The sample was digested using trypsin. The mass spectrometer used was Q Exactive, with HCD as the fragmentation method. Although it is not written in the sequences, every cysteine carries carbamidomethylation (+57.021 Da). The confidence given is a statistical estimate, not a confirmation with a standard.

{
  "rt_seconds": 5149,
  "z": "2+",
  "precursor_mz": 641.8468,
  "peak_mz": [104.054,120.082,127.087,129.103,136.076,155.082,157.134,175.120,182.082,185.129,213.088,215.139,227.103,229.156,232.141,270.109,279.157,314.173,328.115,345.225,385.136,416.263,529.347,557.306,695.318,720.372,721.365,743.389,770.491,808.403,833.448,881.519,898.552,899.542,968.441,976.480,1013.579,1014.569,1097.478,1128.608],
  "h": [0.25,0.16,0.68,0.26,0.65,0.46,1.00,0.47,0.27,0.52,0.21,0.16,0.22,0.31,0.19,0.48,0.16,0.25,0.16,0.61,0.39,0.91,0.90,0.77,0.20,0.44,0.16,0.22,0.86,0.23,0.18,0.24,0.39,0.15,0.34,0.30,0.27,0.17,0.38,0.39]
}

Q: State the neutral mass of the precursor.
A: The m/z less the proton mass (1.00728), all multiplied by 2, is 1281.679 Da.

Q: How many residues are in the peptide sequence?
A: Length: 12 residues.

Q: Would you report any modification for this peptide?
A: None.

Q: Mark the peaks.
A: y1 +R at 175.120; y3 +GI at 345.225; y4 +A at 416.263; y5 +L at 529.347; y7 +QL at 770.491; y8 +Q at 898.552; y9 +D at 1013.579; y10 +D at 1128.608; b2 +GP at 155.082; b3 +D at 270.109; b4 +D at 385.136; y8-17 at 881.519; a2 at 127.087; int(LA-28) at 157.134; int(LA) at 185.129; int(PD) at 213.088; int(PDD) at 328.115

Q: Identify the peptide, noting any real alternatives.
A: GPDDQQLLAGIR
Confidence: high, 99%

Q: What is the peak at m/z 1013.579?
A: At m/z 1013.579: y9, corresponding to the last 9 residues (DQQLLAGIR), charge 1+.

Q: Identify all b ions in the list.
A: b2, b3 and b4.